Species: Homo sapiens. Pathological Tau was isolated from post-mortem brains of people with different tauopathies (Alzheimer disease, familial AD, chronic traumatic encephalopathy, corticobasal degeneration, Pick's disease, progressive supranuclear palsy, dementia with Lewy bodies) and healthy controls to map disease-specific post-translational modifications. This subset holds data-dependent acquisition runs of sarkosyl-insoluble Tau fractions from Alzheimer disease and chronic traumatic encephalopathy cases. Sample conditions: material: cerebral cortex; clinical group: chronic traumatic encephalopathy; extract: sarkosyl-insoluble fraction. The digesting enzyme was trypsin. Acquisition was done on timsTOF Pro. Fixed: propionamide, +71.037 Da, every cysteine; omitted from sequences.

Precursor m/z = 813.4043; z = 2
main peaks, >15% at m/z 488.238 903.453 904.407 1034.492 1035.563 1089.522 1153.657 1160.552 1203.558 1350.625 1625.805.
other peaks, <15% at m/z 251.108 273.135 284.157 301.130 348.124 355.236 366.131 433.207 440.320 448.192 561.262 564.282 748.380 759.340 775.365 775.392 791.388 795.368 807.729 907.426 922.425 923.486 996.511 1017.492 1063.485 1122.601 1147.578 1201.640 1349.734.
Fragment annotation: 366.13 (b3), 433.21 (y3), 561.26 (y4), 775.39 (y6), 903.45 (y7), 1034.49 (y8), 1147.58 (y9)
Leading candidate: DYSLIMQTLQEER
Confidence: 99%
Elemental formula: C69H112N18O25S | Monoisotopic mass: 1624.7767 Da | Precursor mass error: +10.7 ppm | Bonds covered: 7 of 12 | Residues the ladder does not order: D1-S3, T8-L9, E11-R13